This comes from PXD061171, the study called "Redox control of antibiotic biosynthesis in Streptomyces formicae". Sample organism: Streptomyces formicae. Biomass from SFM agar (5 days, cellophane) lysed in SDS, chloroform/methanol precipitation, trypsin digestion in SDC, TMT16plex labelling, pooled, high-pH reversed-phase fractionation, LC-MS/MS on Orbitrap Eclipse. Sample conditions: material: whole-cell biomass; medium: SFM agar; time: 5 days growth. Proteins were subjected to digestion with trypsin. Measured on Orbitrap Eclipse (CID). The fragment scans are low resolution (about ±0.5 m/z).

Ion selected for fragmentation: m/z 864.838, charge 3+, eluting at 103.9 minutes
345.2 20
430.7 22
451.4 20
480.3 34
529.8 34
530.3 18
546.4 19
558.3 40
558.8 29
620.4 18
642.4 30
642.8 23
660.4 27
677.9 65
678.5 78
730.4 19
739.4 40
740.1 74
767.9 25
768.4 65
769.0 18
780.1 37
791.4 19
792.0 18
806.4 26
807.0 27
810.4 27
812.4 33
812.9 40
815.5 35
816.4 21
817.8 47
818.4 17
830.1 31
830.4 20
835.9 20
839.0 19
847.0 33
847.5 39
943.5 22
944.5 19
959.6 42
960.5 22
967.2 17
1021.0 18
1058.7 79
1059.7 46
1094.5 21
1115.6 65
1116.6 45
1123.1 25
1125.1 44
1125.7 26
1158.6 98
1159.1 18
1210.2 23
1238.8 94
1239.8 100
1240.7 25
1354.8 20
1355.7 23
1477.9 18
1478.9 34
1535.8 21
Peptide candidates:
- (+304.21)-AAVEQGVVGPAAPVVGLLDVTGIR (prob. 90%)
Theoretical neutral mass: 2591.4971 Da
Matched intensity: 36%
Cleavages seen: 9 of 23
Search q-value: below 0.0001
Source protein: Diaminopimelate decarboxylase (KY5_3259, A0A291Q9V7)
Observed mass: 2591.492 Da
Peak assignments:
- y12, 1238.8
- b8, 1058.7
- b12^2+, 677.9
- b9, 1115.6
- y16^2+, 768.4
- y17^2+, 817.8
- b8 13C, 1059.7
- b9 13C, 1116.6
- b21^2+, 1125.1
- b7 or y20^2+, 959.6
- y15^2+, 739.4
- y6, 660.4
- b23^2+, 1210.2
- y9, 943.5
- y3, 345.2
- b12, 1354.8
- b3, 546.4
- y15, 1477.9
- b18^2+, 967.2